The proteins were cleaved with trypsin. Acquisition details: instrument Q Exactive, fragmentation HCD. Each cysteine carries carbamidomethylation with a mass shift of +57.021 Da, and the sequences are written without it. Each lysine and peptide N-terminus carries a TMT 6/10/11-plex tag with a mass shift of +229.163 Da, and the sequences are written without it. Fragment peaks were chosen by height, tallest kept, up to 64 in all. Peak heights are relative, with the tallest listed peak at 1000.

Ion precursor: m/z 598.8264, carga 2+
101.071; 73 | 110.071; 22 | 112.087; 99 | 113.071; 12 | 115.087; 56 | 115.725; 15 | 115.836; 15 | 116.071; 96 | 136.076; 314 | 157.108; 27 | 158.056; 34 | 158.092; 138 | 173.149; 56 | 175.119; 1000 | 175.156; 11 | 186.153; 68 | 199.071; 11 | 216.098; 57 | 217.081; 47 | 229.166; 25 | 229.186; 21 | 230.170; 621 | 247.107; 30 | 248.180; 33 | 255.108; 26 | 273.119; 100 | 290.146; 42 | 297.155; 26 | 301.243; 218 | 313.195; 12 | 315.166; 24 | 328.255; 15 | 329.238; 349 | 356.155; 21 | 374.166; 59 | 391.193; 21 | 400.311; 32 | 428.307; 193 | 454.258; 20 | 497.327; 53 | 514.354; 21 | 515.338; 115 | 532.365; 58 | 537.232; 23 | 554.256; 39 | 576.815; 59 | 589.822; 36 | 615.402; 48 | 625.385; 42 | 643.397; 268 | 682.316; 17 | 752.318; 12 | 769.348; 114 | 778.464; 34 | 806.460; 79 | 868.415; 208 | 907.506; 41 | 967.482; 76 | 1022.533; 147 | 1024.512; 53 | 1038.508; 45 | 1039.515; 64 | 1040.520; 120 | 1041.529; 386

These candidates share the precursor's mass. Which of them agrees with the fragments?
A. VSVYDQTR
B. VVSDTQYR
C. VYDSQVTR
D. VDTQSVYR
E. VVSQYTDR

Answer: E
Match counts for b and y ions: 7 for A, 8 for B, 4 for C, 4 for D and 14 for E.

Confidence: 0.99
Peak identities: 101.071 Q immonium, 112.087 R-NH3 immonium, 136.076 Y immonium, 157.108 y1-H2O+, 158.092 y1-NH3+, 175.119 y1+, 199.071 TD-H2O internal, 216.098 SQ internal, 217.081 TD internal, 230.170 cleaved tag, 273.119 y2-NH3+, 290.146 y2+, 297.155 VSQ-H2O internal, 301.243 a1+, 315.166 VSQ internal, 329.238 b1+, 374.166 y3-NH3+, 391.193 y3+, 400.311 a2+, 428.307 b2+, 497.327 b3-H2O+, 515.338 b3+, 537.232 y4-NH3+, 554.256 y4+, 589.822 precursor-H2O++, 615.402 a4+, 625.385 b4-H2O+, 643.397 b4+, 682.316 y5+, 752.318 y6-NH3+, 769.348 y6+, 778.464 a5+, 806.460 b5+, 868.415 y7+, 907.506 b6+, 1022.533 b7+